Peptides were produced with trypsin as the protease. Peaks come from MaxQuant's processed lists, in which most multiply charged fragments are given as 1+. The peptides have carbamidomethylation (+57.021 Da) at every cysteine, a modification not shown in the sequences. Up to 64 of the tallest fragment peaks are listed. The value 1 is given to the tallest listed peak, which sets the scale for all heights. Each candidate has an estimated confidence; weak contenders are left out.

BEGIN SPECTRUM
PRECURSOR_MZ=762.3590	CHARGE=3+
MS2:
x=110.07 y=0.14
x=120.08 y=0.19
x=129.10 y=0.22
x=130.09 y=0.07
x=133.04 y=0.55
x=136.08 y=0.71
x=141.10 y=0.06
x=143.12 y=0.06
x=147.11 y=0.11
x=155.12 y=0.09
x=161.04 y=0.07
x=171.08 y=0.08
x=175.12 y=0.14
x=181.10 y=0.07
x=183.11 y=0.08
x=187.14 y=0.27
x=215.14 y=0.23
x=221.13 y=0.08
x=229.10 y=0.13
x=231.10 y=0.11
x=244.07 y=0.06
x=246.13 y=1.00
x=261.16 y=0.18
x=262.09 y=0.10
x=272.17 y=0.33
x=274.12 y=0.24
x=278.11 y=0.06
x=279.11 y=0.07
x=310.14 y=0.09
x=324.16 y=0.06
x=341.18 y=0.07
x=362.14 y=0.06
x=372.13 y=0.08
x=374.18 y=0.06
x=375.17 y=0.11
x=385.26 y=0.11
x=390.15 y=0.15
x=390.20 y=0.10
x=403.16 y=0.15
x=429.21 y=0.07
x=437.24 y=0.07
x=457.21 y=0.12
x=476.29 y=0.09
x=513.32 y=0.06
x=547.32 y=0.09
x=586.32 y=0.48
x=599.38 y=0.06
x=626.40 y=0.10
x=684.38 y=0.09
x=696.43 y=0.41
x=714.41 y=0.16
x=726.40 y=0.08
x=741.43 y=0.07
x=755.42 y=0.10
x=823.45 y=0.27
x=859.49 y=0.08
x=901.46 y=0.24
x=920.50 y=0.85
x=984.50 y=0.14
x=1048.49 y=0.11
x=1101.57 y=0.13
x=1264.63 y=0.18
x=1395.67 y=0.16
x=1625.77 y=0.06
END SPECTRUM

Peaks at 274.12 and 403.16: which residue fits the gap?
Taking the difference yields 129.04, in agreement with glutamate (E), residue mass 129.04.

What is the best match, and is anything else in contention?
CLESGITEMYCNIKPVEGGK, probability 99%

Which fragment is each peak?
y1 = 147.11; y3 = 261.16; y4 = 390.20; y6 = 586.32; y7 = 714.41; y10 = 1101.57; y11 = 1264.63; y12 = 1395.67; y14 = 1625.77; b2 = 274.12; b3 = 403.16; y1-H2O = 129.10; y1-NH3 = 130.09; a1 = 133.04; a2 = 246.13; a3 = 375.17; int. IT-CO = 187.14; int. IT = 215.14; int. TE = 231.10; int. TEM = 362.14; imm Y = 136.08

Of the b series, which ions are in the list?
b2 and b3.